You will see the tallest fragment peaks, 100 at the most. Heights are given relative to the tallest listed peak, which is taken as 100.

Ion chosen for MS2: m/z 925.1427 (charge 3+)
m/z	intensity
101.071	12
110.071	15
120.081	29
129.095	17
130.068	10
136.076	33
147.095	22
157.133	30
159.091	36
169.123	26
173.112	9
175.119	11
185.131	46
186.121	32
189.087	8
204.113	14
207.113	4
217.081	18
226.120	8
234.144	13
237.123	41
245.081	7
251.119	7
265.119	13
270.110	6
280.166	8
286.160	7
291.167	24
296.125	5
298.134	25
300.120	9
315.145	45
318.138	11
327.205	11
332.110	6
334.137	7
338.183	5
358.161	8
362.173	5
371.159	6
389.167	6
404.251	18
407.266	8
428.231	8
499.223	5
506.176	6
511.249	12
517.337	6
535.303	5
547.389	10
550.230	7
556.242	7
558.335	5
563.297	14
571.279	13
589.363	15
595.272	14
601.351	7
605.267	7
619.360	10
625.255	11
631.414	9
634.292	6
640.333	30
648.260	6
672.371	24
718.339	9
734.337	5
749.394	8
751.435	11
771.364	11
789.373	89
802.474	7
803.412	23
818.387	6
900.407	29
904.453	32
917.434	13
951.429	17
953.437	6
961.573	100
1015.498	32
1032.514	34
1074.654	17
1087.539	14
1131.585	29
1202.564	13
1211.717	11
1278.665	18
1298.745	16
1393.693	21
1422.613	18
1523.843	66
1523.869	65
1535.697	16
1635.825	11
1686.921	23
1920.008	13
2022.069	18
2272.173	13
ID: IATDTSYTSFYPQSHLPLSFLLGSK, probability 99%
Modifications: none
Error: +1.9 ppm
Matched intensity: 32%
Protein: Zona pellucida sperm-binding protein 4-like (Zp1, A0AAD8CEA4)
Residues: 52-76
Peak annotations: 101.071 imm(Q); 110.071 imm(H); 120.081 imm(F); 136.076 imm(Y); 157.133 a2+; 185.131 b2+; 234.144 y2+; 291.167 y3+; 338.183 int SHL; 389.167 int ATDT; 404.251 y4+; 499.223 int YTSF; 517.337 y5+; 563.297 int PQSHL; 571.279 b6-H2O+; 734.337 b7-H2O+; 751.435 y7+; 961.573 y9+; 1074.654 y10+; 1211.717 y11+; 1298.745 y12+; 1523.869 y14+; 1686.921 y15+; 2022.069 y18+; 2272.173 y20+
Further peaks fit a co-eluting peptide: NVIEDFVQTMTGPLER/2 at m/z 924.96, with 175.119 y1+; 327.205 b3+; 672.371 y6+; 718.339 b6+; 803.412 y7+; 904.453 y8+; 1032.514 y9+; 1131.585 y10+

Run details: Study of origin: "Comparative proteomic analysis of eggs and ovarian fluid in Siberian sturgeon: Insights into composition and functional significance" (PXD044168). Organism: Acipenser baerii. Protease used: trypsin. The peptides were measured on Orbitrap Exploris 480.